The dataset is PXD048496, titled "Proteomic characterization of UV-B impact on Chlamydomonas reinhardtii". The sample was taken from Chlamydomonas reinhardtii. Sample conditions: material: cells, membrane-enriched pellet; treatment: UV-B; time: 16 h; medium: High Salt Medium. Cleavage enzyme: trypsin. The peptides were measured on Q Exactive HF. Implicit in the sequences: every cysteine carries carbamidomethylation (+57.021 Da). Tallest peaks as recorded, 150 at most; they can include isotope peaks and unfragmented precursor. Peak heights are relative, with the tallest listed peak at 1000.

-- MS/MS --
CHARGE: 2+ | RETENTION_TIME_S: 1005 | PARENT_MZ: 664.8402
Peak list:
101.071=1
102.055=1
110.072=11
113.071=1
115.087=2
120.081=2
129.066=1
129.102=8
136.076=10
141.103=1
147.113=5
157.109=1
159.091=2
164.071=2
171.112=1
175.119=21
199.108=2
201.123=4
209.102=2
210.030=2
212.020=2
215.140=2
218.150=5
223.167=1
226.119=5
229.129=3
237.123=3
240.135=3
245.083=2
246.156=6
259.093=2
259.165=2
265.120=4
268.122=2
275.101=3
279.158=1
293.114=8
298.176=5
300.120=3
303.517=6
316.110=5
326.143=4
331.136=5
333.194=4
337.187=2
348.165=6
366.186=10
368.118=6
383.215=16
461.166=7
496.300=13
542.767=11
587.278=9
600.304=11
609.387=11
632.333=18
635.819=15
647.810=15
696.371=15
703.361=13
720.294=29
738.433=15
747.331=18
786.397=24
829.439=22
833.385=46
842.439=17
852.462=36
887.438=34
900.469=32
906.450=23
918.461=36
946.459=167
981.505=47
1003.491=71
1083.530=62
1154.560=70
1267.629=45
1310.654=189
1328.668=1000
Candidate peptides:
1) [Formyl]-YRENELLHAR: 80%
Fragment ions: 1328.668 p; 946.459 b7; 1154.560 b9; 1083.530 b8; 981.505 y8; 833.385 b6; 852.462 y7; 720.294 b5; 175.119 y1; 383.215 y3; 738.433 y6; 496.300 y4; 110.072 imm H; 609.387 y5; 136.076 imm Y; 366.186 y3-NH3; 246.156 y2; 348.165 b2; 331.136 b2-NH3; 229.129 y2-NH3; 164.071 a1; 157.109 y1-H2O; 102.055 imm E